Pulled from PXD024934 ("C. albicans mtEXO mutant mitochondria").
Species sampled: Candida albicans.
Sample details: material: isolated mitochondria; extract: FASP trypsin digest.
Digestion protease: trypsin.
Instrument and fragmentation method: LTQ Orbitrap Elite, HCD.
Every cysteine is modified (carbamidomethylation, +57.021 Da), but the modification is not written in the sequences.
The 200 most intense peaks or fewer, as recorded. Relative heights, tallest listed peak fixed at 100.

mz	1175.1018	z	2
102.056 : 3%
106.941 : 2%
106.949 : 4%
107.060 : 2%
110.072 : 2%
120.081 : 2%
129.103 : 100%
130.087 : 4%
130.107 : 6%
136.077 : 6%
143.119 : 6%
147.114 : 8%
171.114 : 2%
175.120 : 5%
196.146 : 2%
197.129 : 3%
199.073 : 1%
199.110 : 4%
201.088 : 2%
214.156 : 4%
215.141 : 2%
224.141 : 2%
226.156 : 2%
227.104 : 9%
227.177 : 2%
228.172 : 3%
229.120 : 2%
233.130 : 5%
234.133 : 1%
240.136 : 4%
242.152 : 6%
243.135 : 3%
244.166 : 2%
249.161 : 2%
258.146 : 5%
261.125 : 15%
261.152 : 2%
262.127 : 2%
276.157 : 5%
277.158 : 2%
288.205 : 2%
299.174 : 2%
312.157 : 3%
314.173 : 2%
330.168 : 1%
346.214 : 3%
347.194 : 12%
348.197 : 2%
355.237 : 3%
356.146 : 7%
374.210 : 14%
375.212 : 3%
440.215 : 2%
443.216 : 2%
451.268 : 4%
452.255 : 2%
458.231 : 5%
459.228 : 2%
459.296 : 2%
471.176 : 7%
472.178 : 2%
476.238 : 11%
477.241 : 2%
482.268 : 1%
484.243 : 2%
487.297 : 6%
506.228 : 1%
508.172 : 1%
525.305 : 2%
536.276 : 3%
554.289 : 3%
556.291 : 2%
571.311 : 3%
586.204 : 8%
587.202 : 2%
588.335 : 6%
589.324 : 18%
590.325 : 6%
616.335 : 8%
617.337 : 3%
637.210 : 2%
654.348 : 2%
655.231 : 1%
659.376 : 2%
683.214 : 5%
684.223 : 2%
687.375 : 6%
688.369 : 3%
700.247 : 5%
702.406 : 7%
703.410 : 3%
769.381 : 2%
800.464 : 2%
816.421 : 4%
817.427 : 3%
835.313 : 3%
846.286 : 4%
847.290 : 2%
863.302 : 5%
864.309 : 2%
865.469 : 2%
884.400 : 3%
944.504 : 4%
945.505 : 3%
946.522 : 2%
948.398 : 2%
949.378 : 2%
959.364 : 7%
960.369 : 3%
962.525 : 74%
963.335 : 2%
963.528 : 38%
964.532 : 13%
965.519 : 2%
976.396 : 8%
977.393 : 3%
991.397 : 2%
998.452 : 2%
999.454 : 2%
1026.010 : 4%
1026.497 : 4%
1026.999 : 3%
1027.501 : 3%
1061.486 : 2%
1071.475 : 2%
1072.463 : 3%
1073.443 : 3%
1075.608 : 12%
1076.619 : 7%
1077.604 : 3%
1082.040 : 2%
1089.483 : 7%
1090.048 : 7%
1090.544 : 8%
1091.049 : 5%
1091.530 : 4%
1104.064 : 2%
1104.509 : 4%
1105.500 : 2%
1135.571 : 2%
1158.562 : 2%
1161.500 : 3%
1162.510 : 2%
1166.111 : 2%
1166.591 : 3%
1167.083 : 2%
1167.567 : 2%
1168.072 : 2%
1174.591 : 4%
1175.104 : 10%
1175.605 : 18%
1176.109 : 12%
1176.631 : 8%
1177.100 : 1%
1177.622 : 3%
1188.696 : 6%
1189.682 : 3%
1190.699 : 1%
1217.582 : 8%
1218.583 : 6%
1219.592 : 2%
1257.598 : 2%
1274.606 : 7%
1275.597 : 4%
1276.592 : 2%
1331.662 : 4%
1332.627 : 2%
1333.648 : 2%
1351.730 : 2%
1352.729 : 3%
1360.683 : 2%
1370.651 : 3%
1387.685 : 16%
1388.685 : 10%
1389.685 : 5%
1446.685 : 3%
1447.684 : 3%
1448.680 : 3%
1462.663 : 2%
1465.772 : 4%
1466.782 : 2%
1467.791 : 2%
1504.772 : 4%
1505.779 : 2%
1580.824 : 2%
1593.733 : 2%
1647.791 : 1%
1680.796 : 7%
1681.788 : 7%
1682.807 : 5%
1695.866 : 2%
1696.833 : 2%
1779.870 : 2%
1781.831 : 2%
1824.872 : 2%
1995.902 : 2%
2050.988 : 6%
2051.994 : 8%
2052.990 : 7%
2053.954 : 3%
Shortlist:
- AVKPEEDDNYLIPYILEAEK (firm)
PTMs: none | Explained intensity: 62% | Cleavages seen: 17 of 19 | Protein: Cytochrome b-c1 complex subunit 7, mitochondrial (QCR7, Q5ABS1)
Annotated peaks: 102.056: immonium E, 129.103: y1-18, 130.087: y1-17, 130.107: y1-18 isotope, 136.077: immonium Y, 143.119: a2, 147.114: y1, 171.114: b2, 258.146: y2-18, 276.157: y2, 277.158: y2 isotope, 314.173: internal LEA, 330.168: y3-17, 347.194: y3, 348.197: y3 isotope, 356.146: internal PEE, 374.210: internal IPY, 375.212: internal IPY isotope, 443.216: internal LEAE, 458.231: y4-18, 471.176: internal PEED, 472.178: internal PEED isotope, 476.238: y4, 477.241: y4 isotope, 484.243: internal KPEE, 487.297: internal YLIP, 506.228: internal DNYL, 508.172: internal DDNY, 525.305: b5, 571.311: y5-18, 586.204: internal PEEDD, 587.202: internal PEEDD isotope, 589.324: y5, 590.325: y5 isotope, 616.335: internal PYILE, 617.337: internal PYILE isotope, 654.348: b6, 687.375: internal PYILEA, 700.247: internal PEEDDN, 702.406: y6, 703.410: y6 isotope, 769.381: b7, 865.469: y7, 884.400: b8, 944.504: y8-18, 945.505: y8-18 isotope, 962.525: y8, 963.528: y8 isotope, 964.532: y8 2nd isotope, 998.452: b9, 999.454: b9 isotope, 1026.010: y17^2+, 1075.608: y9, 1076.619: y9 isotope, 1090.048: y18^2+, 1090.544: y18^2+ isotope, 1091.049: y18^2+ 2nd isotope, 1161.500: b10, 1162.510: b10 isotope, 1166.111: precursor-18^2+, 1166.591: precursor-17^2+, 1167.083: precursor-17^2+ isotope, 1175.104: precursor^2+, 1175.605: precursor^2+ isotope, 1176.109: precursor^2+ 2nd isotope, 1188.696: y10, 1274.606: b11, 1370.651: b12-17, 1387.685: b12, 1388.685: b12 isotope, 1389.685: b12 2nd isotope, 1580.824: y13, 1647.791: b14, 1695.866: y14, 2050.988: y17, 2051.994: y17 isotope, 2052.990: y17 2nd isotope